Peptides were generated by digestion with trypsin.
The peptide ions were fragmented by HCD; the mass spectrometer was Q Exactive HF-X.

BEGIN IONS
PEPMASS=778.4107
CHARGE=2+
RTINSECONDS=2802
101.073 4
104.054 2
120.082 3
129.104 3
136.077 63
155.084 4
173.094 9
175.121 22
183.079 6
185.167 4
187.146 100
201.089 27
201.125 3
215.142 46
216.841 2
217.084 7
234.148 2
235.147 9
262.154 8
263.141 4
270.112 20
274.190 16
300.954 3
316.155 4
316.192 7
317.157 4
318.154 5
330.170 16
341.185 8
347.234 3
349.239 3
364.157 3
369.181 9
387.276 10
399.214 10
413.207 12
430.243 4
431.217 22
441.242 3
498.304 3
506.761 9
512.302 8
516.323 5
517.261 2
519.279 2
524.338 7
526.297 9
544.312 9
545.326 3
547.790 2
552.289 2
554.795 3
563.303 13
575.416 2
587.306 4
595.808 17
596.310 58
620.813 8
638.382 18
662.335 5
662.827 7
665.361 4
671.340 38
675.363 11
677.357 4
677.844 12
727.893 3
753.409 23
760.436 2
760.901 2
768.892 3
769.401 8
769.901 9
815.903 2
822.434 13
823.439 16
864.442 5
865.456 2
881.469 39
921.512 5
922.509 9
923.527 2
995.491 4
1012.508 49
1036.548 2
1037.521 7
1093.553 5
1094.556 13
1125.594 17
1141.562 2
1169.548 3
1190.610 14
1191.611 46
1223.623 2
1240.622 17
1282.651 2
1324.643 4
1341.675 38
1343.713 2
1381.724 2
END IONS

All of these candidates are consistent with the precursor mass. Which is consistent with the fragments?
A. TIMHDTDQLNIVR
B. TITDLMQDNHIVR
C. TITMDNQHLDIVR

B = TITDLMQDNHIVR. The number of matched b and y ions is 7 for A, 19 for B and 10 for C.

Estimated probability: 99%
Ions assigned: y_1 (175.121) | y_2 (274.190) | y_3 (387.276) | y_4 (524.338) | y_5 (638.382) | y_6 (753.409) | y_7 (881.469) | y_7++ (441.242) | y_8 (1012.508) | y_8++ (506.761) | y_9 (1125.594) | y_9++ (563.303) | y_10 (1240.622) | y_10++ (620.813) | y_11 (1341.675) | y_11++ (671.340) | b_2 (215.142) | b_3 (316.192) | b_4 (431.217) | b_10 (1169.548) | y_7-NH3 (864.442) | y_8-NH3 (995.491) | y_9-NH3++ (554.795) | y_11-NH3 (1324.643) | y_11-H2O++ (662.335) | y_11-NH3++ (662.827) | b_4-H2O (413.207) | b_5-H2O (526.297) | a_2 (187.146) | precursor-H2O++ (769.401) | precursor-NH3++ (769.901) | internal-TD (217.084) | internal-ITD (330.170) | Imm-Q (101.073) | Imm-M (104.054)